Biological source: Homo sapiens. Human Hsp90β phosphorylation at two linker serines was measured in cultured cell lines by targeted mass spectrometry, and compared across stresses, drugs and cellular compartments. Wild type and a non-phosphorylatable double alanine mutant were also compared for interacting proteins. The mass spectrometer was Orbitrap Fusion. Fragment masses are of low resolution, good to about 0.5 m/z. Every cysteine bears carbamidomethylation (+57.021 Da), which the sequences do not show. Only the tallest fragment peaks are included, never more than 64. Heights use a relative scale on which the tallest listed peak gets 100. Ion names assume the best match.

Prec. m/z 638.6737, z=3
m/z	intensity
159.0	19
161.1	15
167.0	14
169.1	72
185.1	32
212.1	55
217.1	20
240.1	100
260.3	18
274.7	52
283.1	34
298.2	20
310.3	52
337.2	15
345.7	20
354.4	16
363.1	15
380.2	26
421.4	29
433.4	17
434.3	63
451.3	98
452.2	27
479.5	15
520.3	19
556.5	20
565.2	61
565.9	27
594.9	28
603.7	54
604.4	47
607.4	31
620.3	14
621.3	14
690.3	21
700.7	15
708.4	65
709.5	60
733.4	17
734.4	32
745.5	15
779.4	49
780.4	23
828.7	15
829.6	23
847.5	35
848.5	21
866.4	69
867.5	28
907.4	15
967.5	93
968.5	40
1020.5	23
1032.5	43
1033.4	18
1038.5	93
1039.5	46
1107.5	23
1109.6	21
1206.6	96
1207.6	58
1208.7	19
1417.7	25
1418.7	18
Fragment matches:
185.1 → y1 +R[Label:13C(6)15N(4)]
421.4 → y3 +HV
520.3 → y4 +V
607.4 → y5 +S
708.4 → y6 +T
779.4 → y7 +A
866.4 → y8 +S
967.5 → y9 +T
1038.5 → y10 +A
1109.6 → y11 +A
1417.7 → y14 +PNP
828.7 → y17++ +PAA
159.0 → b2 +AS
167.0 → y1-H2O
240.1 → b3-H2O
337.2 → b4-H2O
594.9 → b14-H2O++ or y12-H2O++
603.7 → y12++ or b14++
690.3 → b8-H2O or y6-H2O
1020.5 → y10-H2O or a12
1206.6 → y12 or b14
867.5 → y8 13C
968.5 → y9 13C
1039.5 → y10 13C
1418.7 → y14 13C
Leading candidate: ASVPAAPNPAATSATSVHVR[Label:13C(6)15N(4)] (prob. 0.99)
PTMs: a heavy SILAC label on R20 | Formula: C75[13C]6H134N22[15N]4O27 | Precursor mass error: -0.1 ppm | Matched intensity: 46% | Taxon: Homo sapiens | Neutral mass: 1912.999 Da | Residues the ladder does not order: A1-S2, P4-A6, P7-P9, H18-V19